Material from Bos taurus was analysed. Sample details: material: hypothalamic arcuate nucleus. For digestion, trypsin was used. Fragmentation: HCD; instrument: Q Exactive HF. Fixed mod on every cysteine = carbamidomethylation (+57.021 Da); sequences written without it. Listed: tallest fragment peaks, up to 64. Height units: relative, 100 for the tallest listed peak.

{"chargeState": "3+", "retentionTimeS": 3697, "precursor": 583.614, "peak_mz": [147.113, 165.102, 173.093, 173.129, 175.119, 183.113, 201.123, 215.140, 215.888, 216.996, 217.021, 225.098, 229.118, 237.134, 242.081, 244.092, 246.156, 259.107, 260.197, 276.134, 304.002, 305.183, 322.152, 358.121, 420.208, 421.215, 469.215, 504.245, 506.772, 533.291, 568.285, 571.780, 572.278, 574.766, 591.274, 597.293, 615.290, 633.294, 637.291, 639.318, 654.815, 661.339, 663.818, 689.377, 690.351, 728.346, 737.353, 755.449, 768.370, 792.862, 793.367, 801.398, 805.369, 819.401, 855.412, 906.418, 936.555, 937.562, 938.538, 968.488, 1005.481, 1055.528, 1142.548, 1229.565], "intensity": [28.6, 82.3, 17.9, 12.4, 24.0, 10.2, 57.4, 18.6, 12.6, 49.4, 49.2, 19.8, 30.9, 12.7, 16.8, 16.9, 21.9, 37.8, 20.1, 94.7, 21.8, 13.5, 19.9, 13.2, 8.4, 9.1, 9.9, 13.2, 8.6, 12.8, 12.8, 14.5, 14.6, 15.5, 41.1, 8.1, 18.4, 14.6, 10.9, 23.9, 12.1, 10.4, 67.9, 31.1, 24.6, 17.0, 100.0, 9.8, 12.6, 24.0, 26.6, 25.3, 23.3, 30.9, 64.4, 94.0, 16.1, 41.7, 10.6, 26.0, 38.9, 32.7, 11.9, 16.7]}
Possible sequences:
#1 FQFPSHVTDVSEEAR, 99%
Mods: none; Monoisotopic mass: 1747.8166 Da; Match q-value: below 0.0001; Residues whose order the peaks leave open: F1-Q2, D9-V10
Peak annotations: 175.119 y1, 246.156 y2, 504.245 y4, 591.274 y5, 805.369 y7, 906.418 y8, 1005.481 y9, 1142.548 y10, 571.780 y10++, 1229.565 y11, 615.290 y11++, 663.818 y12++, 737.353 y13++, 276.134 b2, 654.815 y12-H2O++, 728.346 y13-H2O++, 792.862 y14-NH3++, 259.107 b2-NH3, 173.129 int VT-CO, 183.113 int VT-H2O, 201.123 int VT, 225.098 int SH, 237.134 int HV, 322.152 int PSH, 637.291 int PSHVTD, 572.278 y10++ M+1, 793.367 y14-NH3++ M+1